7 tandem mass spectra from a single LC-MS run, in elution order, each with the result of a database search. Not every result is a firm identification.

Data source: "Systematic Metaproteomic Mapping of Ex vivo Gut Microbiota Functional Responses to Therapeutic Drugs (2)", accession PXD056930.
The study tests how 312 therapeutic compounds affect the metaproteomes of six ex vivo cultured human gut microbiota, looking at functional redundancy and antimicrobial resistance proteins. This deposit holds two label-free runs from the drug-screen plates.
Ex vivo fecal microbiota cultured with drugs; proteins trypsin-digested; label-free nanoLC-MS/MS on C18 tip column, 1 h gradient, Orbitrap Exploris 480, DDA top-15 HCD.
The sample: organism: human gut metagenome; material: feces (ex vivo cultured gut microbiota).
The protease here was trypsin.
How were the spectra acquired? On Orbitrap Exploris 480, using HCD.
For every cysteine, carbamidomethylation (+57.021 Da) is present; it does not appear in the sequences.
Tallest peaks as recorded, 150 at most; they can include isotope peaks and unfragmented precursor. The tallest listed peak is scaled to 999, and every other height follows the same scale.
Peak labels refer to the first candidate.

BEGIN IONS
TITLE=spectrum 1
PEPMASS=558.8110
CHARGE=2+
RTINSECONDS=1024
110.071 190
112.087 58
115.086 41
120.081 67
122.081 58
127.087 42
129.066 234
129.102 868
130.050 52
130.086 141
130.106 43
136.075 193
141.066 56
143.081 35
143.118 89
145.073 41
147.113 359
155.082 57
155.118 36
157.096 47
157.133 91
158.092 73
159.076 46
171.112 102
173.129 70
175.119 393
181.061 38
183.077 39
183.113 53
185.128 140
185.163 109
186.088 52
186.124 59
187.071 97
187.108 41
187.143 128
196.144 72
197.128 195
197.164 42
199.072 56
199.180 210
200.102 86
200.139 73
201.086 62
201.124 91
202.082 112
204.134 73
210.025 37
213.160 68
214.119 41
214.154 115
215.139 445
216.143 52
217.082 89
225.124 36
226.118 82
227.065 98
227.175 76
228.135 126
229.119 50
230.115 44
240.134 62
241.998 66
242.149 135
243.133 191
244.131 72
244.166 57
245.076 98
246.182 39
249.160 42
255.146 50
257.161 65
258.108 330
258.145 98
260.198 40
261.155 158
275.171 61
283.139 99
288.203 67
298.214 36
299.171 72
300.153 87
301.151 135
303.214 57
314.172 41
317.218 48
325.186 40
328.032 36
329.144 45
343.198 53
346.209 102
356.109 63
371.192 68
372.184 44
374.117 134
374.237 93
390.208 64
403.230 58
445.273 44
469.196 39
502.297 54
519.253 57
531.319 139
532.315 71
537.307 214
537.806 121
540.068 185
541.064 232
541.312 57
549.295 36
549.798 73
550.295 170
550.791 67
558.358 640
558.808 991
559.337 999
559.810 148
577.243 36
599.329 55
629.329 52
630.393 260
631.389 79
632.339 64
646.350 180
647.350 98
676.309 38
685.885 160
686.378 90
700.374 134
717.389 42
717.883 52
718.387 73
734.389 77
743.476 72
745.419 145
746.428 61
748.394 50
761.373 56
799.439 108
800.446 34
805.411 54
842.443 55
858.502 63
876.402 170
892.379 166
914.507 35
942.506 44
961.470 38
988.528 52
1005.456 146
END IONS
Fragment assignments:
147.113,y1 +K
275.171,y2 +Q
346.209,y3 +A
445.273,y4 +V
646.350,y6 +NS
745.419,y7 +V
858.502,y8 +L
129.066,b2 +AG
258.108,b3 +E
371.192,b4 +L
129.102,y1-H2O
130.086,y1-NH3
257.161,y2-H2O
258.145,y2-NH3
629.329,y6-NH3
230.115,a3
343.198,a4
549.295,parent-H2O^2
130.106,y1-H2O+i
549.798,parent-H2O^2+i
647.350,y6+i
746.428,y7+i
Peptide call: AGELVNSVAQK with an M+1 precursor
P(correct): 99%
Intensity explained: 19% | Cleavages seen: 8 of 10 | Observed mass: 1115.607 Da (M+1 peak)

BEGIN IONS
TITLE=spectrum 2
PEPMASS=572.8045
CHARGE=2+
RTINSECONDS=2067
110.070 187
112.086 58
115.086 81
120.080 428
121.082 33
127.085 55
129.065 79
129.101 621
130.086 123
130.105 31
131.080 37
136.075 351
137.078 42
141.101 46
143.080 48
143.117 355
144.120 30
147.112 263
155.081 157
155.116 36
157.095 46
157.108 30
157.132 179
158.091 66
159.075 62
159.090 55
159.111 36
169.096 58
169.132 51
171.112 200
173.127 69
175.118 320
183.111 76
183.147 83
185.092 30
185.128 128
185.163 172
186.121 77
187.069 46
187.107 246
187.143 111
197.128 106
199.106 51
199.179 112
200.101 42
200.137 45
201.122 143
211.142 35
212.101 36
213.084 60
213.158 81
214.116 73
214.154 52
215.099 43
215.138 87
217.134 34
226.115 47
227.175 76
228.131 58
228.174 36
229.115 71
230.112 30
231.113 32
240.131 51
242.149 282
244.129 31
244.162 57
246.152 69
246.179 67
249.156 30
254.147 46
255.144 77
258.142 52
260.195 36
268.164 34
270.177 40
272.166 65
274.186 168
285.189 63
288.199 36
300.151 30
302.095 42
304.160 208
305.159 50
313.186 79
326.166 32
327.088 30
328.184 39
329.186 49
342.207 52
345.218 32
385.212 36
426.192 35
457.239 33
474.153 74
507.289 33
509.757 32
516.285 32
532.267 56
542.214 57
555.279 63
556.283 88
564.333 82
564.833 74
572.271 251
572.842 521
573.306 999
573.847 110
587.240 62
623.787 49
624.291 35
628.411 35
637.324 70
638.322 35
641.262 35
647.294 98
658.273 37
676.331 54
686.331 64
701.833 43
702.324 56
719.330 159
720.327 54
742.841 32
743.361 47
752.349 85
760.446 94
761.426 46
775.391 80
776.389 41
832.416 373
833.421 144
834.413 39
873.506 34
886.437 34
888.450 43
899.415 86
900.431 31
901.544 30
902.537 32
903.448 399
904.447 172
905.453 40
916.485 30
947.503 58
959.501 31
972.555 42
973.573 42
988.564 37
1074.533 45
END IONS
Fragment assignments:
147.112,y1 +K
246.179,y2 +V
719.330,y6
832.416,y7 +L
903.448,y8 +A
129.065,b2 +AG
242.149,b3 +I
313.186,b4 +A
752.349,b8
899.415,b9 +F
129.101,y1-H2O
130.086,y1-NH3
637.324,b7-H2O
214.154,a3
285.189,a4
327.088,int. NDN(-17.03)
120.080,imm(F)
121.082,imm(F)+i
130.105,y1-H2O+i
638.322,b7-H2O+i
833.421,y7+i
904.447,y8+i
905.453,y8+2i
Peptide call: AGIALNDN(-17.03)FVK
P(correct): 40%
Alternative assignments: AGIALN(-17.03)DNFVK (30%)
Observed mass: 1143.594 Da

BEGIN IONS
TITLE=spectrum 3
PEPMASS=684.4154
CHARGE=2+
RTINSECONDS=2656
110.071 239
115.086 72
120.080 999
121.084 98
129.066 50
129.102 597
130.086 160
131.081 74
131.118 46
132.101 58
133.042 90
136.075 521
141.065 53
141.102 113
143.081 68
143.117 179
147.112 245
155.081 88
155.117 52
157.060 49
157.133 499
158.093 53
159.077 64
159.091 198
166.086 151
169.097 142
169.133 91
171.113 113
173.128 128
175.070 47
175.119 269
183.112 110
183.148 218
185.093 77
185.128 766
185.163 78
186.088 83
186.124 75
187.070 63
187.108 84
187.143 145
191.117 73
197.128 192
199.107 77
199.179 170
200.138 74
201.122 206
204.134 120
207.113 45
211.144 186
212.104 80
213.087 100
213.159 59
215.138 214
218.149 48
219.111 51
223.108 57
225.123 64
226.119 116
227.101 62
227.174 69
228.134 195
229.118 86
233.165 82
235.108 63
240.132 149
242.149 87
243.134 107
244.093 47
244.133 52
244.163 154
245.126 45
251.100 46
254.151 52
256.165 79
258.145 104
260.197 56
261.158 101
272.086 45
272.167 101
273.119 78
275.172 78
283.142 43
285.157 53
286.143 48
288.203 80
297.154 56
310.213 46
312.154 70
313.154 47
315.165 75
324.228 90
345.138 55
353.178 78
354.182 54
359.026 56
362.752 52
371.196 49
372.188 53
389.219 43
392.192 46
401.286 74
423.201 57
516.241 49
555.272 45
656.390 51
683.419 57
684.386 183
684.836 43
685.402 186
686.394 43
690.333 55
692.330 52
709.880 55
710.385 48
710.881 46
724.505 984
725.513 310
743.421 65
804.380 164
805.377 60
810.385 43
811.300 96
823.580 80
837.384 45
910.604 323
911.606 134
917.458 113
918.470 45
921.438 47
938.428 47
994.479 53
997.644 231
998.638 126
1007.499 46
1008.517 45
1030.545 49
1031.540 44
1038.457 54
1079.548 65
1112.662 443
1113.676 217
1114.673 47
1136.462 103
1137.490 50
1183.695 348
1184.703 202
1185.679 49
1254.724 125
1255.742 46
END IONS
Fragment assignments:
175.119,y1 +R
288.203,y2 +I
401.286,y3 +I
724.505,y6 +PLL
362.752,y6^2
823.580,y7 +V
910.604,y8 +S
997.644,y9 +S
1112.662,y10 +N(+0.98)
1183.695,y11 +A
1254.724,y12 +A
185.128,b2 +IA
256.165,b3 +A
371.196,b4 +N(+0.98)
158.093,y1-NH3
353.178,b4-H2O
157.133,a2
310.213,int. VPL
324.228,int. PLL
345.138,int. AAN(+0.98)S
725.513,y6+i
911.606,y8+i
1184.703,y11+i
Peptide call: IAAN(+0.98)SSVPLLIIR
P(correct): 99%
Intensity explained: 29% | Cleavages seen: 10 of 12 | Observed mass: 1366.816 Da

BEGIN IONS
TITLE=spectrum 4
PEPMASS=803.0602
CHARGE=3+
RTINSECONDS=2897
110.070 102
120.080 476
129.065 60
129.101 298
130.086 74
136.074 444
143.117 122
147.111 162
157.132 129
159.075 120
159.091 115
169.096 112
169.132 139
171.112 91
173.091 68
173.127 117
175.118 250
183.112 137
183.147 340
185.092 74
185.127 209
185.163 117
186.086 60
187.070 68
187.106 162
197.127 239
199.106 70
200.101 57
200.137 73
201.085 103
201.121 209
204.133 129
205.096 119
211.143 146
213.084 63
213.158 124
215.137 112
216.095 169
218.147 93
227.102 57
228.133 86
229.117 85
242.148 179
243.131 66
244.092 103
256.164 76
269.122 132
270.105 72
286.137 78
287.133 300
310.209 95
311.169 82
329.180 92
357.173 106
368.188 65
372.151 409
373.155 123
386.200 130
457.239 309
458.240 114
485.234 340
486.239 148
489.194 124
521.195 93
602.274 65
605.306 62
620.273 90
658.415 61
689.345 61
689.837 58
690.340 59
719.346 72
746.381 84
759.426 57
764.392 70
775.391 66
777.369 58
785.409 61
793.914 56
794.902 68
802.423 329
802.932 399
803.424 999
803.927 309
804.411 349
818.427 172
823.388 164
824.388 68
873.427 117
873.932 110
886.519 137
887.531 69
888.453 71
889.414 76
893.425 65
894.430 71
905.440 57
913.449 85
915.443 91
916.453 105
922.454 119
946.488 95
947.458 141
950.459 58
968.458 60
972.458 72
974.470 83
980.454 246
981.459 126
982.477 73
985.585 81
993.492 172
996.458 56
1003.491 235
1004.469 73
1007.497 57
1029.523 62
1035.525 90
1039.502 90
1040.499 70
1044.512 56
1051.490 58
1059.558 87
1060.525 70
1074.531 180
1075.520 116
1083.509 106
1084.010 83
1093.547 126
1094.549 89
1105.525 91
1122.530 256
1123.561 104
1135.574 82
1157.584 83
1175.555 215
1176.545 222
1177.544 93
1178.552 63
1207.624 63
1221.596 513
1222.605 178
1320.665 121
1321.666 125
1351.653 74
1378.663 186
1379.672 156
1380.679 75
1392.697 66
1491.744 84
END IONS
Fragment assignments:
147.111,y1 +K
204.133,y2 +G
764.392,y7
893.425,y8 +E
980.454,y9 +S
1093.547,y10 +I
1321.666,y12 +DI
1378.663,y13 +G
689.837,y13^2
1491.744,y14 +I
746.381,y14^2
947.458,y18^2
1004.469,y19^2 +N
1083.509,y21^2 +SA
1175.555,y23^2 +AI
129.065,b2 +GA
242.148,b3 +I
329.180,b4 +S
129.101,y1-H2O
130.086,y1-NH3
187.106,y2-NH3
1075.520,y10-H2O
311.169,b4-H2O
1122.530,b23-NH3^2
690.340,y13^2+i
894.430,y8+i
981.459,y9+i
1084.010,y21^2+i
1094.549,y10+i
1379.672,y13+i
1380.679,y13+2i
Peptide call: GAISANSDAEIGDIISEAM(+15.99)DKVGK
P(correct): 99%
Intensity explained: 19% | Cleavages seen: 15 of 23 | Observed mass: 2406.159 Da

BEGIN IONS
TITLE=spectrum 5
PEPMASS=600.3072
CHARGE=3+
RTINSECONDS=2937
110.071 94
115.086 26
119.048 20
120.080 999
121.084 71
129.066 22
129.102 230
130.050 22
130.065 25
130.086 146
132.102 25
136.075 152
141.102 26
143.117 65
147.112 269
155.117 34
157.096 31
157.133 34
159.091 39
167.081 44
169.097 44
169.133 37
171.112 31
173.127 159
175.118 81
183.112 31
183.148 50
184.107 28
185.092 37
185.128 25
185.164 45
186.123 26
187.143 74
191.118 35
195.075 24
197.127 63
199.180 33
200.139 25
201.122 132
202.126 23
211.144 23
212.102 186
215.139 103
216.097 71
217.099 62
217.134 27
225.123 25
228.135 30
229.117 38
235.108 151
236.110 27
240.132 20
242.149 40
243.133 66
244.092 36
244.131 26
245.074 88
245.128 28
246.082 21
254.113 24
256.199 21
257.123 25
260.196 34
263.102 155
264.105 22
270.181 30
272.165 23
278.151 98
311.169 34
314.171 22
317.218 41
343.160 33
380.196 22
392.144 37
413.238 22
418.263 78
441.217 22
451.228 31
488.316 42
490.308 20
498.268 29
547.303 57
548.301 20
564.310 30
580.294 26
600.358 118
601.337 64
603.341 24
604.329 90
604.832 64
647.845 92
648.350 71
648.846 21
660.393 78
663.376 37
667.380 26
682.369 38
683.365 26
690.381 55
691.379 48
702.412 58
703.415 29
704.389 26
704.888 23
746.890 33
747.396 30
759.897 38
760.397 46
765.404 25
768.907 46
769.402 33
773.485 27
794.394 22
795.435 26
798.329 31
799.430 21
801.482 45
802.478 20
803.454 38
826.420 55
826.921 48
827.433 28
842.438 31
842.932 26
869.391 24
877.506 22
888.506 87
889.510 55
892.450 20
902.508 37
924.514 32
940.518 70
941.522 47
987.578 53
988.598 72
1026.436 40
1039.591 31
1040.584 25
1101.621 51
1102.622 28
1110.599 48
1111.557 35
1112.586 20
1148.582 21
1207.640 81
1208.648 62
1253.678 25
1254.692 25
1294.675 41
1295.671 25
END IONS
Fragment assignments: -
Peptide call: unknown
Observed mass: 1797.900 Da

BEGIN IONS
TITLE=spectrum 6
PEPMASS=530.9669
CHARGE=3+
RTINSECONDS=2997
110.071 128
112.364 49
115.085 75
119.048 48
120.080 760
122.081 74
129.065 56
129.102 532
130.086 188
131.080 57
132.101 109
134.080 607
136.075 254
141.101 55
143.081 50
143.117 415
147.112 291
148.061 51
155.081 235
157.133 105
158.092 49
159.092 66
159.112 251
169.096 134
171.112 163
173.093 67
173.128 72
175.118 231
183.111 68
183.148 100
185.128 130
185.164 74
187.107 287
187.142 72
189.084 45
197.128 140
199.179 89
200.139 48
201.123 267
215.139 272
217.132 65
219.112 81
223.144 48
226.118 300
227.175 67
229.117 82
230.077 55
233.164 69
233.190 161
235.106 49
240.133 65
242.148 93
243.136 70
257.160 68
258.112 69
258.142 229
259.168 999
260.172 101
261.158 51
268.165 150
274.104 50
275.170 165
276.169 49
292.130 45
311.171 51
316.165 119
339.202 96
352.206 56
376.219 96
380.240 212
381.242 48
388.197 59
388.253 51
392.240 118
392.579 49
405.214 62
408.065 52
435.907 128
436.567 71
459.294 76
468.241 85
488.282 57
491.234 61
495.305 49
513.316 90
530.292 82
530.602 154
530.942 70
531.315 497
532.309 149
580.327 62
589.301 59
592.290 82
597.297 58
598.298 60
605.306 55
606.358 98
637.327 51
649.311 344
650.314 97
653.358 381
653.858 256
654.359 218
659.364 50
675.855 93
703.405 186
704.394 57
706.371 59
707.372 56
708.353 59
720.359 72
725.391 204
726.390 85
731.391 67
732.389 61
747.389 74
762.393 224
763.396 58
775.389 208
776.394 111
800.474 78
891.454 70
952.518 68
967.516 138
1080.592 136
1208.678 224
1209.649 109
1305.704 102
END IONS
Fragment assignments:
147.112,y1 +K
275.170,y2 +Q
388.253,y3 +L
459.294,y4 +A
606.358,y5 +F
703.405,y6 +P
352.206,y6^2
967.516,y8 +E(+21.98)I
1080.592,y9 +L
1208.678,y11 +GA
1305.704,y12 +P
653.358,y12^2
435.907,y12^3
187.107,b2 +VS
775.389,b8
129.102,y1-H2O
130.086,y1-NH3
257.160,y2-H2O
258.142,y2-NH3
169.096,b2-H2O
268.165,b3-H2O
159.112,a2
226.118,int. PGA
242.148,int. GAL
316.165,int. PFA
339.202,int. PGAL
120.080,imm(F)
653.858,y12^2+i
654.359,y12^2+2i
776.394,b8+i
Peptide call: VSVPGALEIPFALQK with a sodium ion in place of a proton (+21.982 Da) (unlocalised)
P(correct): 90%
Observed mass: 1589.879 Da

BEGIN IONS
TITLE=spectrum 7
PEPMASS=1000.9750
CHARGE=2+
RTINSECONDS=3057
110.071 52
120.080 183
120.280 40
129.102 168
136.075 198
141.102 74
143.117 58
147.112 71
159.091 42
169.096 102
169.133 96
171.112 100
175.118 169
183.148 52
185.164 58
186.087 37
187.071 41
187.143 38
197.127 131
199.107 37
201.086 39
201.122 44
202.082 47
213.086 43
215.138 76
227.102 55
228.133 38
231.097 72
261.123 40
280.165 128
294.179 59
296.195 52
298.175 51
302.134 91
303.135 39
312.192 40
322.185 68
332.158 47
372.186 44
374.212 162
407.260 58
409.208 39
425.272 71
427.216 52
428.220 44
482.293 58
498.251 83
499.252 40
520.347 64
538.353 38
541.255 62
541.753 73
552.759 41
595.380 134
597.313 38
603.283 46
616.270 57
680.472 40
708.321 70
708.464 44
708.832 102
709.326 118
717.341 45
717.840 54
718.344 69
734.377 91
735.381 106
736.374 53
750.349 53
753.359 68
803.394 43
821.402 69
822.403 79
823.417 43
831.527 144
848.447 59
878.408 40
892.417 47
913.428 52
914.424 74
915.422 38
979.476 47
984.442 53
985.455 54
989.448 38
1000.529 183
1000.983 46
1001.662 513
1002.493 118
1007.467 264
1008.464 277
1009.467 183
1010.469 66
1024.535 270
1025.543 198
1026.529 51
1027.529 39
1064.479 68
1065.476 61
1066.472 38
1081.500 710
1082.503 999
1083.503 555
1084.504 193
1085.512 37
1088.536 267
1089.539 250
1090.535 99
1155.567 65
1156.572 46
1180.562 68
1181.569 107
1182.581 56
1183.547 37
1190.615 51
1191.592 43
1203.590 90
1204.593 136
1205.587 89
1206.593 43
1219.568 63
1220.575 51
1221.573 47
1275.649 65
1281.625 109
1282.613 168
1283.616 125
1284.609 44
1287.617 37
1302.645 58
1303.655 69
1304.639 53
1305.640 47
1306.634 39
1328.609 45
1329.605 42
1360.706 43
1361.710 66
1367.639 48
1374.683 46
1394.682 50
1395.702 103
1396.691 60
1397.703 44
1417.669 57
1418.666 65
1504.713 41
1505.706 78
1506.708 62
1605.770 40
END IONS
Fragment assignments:
175.118,y1 +R
892.417,y7
1088.536,y9 +PV
1219.568,y10 +M
171.112,b2 +VA
372.186,b4 +NS
1024.535,y9-CH4SO
616.270,b6-H2O
1203.590,b11-H2O
1302.645,b12-H2O
1417.669,b13-H2O
1418.666,b13-NH3
143.117,a2
120.080,imm(F)
1025.543,y9-CH4SO+i
1089.539,y9+i
1090.535,y9+2i
1204.593,b11-H2O+i
1205.587,b11-H2O+2i
1206.593,b11-H2O+3i
1220.575,y10+i
1221.573,y10+2i
1303.655,b12-H2O+i
Peptide call: VANSFDFMPVLVDEM(+15.99)NR with an M+1 precursor
P(correct): 70%
Observed mass: 1999.935 Da (M+1 peak)